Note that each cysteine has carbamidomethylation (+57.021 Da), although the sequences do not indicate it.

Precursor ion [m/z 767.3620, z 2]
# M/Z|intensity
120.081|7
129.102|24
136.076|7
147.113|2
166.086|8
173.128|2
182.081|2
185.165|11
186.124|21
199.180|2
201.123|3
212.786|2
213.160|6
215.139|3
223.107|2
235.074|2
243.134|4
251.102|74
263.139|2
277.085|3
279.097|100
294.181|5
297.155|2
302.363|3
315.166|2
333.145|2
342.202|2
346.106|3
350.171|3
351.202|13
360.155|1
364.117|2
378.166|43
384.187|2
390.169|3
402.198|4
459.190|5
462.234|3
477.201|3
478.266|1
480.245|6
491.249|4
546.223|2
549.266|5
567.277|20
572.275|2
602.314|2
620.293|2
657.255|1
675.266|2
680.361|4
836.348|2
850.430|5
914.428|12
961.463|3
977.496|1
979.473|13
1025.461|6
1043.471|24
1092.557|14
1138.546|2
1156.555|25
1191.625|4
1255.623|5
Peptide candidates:
1) DYVIEM(+15.99)SLSEGKF | 0.99
Modifications: oxidation on M6; Precursor mass error: +1.7 ppm; Bond coverage: 10 of 12; Order not fixed by the main ion series: D1-Y2, M6-S7
Peak assignments:
m/z 120.081: Imm-F
m/z 136.076: Imm-Y
m/z 166.086: y1
m/z 173.128: int. SL-CO
m/z 185.165: int. VI-CO
m/z 186.124: int. GK
m/z 201.123: int. SL
m/z 213.160: int. VI
m/z 215.139: int. IE-CO
m/z 235.074: int. M(+15.99)S
m/z 243.134: int. IE
m/z 251.102: a2
m/z 263.139: int. YV
m/z 277.085: int. EM(+15.99)
m/z 279.097: b2
m/z 294.181: y2
m/z 297.155: int. EGK-H2O
m/z 315.166: int. EGK
m/z 342.202: int. VIE
m/z 346.106: int. EM(+15.99)S-H2O
m/z 350.171: a3
m/z 351.202: y3
m/z 360.155: b3-H2O
m/z 364.117: int. EM(+15.99)S
m/z 378.166: b3
m/z 390.169: int. IEM(+15.99)
m/z 402.198: int. SEGK
m/z 462.234: y4-H2O
m/z 477.201: int. IEM(+15.99)S
m/z 480.245: y4
m/z 491.249: b4
m/z 549.266: y5-H2O
m/z 567.277: y5
m/z 620.293: b5
m/z 680.361: y6
m/z 836.348: b7-H2O
m/z 850.430: y8-CH4SO
m/z 914.428: y8
m/z 979.473: y9-CH4SO
m/z 1025.461: y9-H2O
m/z 1043.471: y9
m/z 1092.557: y10-CH4SO
m/z 1138.546: y10-H2O
m/z 1156.555: y10
m/z 1191.625: y11-CH4SO
m/z 1255.623: y11

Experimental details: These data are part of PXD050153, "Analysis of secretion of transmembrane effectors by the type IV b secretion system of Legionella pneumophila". The sample analysed here came from Legionella pneumophila. Sucrose gradient membrane fractionation into 12 fractions, optional 8 M urea extraction, SDS-PAGE, in-gel trypsin/chymotrypsin digestion; Easy-nLC 1200 reversed phase 57 or 87 min gradient, Q Exactive HF data-dependent HCD. The digestion used trypsin. Ions fragmented via HCD.